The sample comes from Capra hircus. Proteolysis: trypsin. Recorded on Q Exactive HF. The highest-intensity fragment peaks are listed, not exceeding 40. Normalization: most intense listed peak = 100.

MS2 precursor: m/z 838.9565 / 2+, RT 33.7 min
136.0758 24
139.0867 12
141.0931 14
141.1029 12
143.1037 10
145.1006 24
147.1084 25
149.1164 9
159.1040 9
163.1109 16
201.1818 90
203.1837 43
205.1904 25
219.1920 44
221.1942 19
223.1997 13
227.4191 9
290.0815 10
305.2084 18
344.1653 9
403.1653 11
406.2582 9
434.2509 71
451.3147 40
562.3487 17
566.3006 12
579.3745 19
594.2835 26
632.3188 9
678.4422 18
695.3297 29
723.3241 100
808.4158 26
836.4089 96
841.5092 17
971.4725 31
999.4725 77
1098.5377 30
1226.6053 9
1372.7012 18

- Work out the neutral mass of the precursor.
  Using (m/z − 1.00728) × 2, the mass is 1675.898 Da.

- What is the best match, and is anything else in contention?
  [+304.2054]-EC[+57.0215]ELYVQK[+304.2054]
Posterior probability: 99%

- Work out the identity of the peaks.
  451.3147 (y1) | 579.3745 (y2) | 678.4422 (y3) | 841.5092 (y4) | 434.2509 (b1) | 594.2835 (b2) | 723.3241 (b3) | 836.4089 (b4) | 999.4725 (b5) | 1098.5377 (b6) | 1226.6053 (b7) | 562.3487 (y2-NH3) | 406.2582 (a1) | 695.3297 (a3) | 808.4158 (a4) | 971.4725 (a5) | 290.0815 (C[+57.0215]E internal) | 403.1653 (C[+57.0215]EL internal) | 136.0758 (immonium Y)